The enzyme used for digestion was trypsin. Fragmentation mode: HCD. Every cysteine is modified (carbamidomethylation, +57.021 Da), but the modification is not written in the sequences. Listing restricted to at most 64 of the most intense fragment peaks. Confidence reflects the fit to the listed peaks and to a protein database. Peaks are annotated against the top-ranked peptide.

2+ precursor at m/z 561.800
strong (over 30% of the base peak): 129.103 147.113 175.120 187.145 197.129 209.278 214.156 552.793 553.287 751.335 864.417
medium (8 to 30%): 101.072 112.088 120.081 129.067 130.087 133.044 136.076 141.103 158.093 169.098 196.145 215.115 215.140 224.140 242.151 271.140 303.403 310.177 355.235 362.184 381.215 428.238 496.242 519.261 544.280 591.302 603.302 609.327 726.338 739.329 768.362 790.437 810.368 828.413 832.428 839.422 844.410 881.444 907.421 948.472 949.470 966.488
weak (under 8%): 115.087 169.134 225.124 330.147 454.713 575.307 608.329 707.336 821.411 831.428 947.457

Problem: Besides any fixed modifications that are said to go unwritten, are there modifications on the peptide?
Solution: Modifications to report: none.

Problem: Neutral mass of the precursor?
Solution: In daltons, 1121.585, from (m/z − 1.00728) × 2.

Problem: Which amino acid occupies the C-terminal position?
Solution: R (arginine).

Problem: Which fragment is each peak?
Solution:
ion	m/z
y1 +R	175.12
y4 +YNR	608.33
y5 +C	768.36
y6 +L	881.44
b2 +QI	242.15
b3 +L	355.24
b7	948.47
y1-17	158.09
y3-17	428.24
y4-17	591.30
y5-17	751.34
y6-17	864.42
b2-18	224.14
b2-17	225.12
a1	101.07
a2	214.16
precursor-18^2	552.79
precursor-17^2	553.29
immonium R-17	112.09
immonium C(cam)	133.04
immonium Y	136.08
b7 13C	949.47

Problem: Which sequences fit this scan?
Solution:
1. QILCYNRR: good

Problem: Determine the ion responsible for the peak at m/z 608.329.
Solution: m/z 608.329 = y4; the last 4 residues (YNRR), charge 1+.

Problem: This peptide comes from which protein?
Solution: Mitochondrial-processing peptidase subunit beta (UQCR-C1, Q9VFF0), residues 406 to 413.

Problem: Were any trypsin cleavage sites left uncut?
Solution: The missed-cleavage count is 1, with no cut after R7.

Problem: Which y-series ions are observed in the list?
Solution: y1, y4, y5 and y6.